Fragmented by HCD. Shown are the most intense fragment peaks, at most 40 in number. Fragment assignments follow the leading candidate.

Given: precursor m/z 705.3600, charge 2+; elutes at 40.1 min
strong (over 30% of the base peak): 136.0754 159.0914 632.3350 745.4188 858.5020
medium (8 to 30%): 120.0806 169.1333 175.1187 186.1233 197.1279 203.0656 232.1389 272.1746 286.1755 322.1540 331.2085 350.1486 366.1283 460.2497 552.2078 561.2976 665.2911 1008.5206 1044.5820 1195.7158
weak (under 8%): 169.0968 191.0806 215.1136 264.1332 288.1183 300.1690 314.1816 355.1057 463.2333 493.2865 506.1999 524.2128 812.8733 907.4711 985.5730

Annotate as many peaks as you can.
175.1187 y1, 232.1389 y2, 331.2085 y3, 460.2497 y4, 561.2976 y5, 632.3350 y6, 745.4188 y7, 858.5020 y8, 1044.5820 y9, 203.0656 b2, 366.1283 b3, 552.2078 b4, 665.2911 b5, 215.1136 y2-NH3, 314.1816 y3-NH3, 524.2128 a4, 272.1746 int. WL-CO, 286.1755 int. LAT, 300.1690 int. WL, 322.1540 int. YW-CO, 350.1486 int. YW, 463.2333 int. YWL, 136.0754 Imm-Y, 159.0914 Imm-W

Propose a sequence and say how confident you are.
SDYWLLATEVGR
Assignment confidence: 99%
Competing matches: -

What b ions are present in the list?
b2, b3, b4 and b5.

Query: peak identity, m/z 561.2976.
m/z 561.2976 is identified as y5, representing the last 5 residues (TEVGR), charge 1+.

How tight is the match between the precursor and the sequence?
We calculate m/z 705.3566, so the error is +4.8 ppm.